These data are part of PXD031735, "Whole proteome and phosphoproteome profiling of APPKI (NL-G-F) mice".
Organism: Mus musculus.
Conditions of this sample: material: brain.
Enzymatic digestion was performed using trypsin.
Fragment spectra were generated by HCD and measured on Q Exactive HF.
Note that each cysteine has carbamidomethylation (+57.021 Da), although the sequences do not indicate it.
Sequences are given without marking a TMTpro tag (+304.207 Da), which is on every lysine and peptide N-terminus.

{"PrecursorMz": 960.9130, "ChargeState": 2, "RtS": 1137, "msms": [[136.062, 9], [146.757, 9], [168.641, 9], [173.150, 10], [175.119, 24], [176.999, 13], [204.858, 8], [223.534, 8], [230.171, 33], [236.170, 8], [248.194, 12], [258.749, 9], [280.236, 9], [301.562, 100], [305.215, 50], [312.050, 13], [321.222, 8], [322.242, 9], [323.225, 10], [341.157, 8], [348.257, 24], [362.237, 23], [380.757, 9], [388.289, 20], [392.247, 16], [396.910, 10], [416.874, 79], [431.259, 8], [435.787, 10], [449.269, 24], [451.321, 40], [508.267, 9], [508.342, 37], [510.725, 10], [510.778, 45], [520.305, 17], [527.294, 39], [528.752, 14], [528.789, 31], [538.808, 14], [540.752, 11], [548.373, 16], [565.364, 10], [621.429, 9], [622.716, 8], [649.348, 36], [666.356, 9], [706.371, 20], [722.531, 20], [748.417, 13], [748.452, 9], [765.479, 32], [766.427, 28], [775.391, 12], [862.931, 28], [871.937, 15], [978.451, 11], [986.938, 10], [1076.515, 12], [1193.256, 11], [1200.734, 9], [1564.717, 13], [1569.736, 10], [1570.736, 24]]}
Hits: {"GSAEGS(ph)S(ph)DEEGK": "secure"}
Mods: phosphorylation on S6 and phosphorylation on S7
Molecular formula: C59[13C]14H121N15[15N]4O36P2
Calculated monoisotopic mass: 1919.8048 Da
Bond coverage: 8 of 11
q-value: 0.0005
Protein match: Hepatoma-derived growth factor (Hdgf, P51859)
Residues: 127-138
Precursor neutral mass: 1919.811 Da
Stretches of unproven order: S6-D8
Matched peaks: 305.215 cleaved tag | 362.237 b1 | 431.259 b2-H2O | 449.269 b2 | 451.321 y1 | 508.342 y2 | 520.305 b3 | 649.348 b4 | 706.371 b5 | 748.417 y4-H2O | 766.427 y4 | 775.391 b6-H3PO4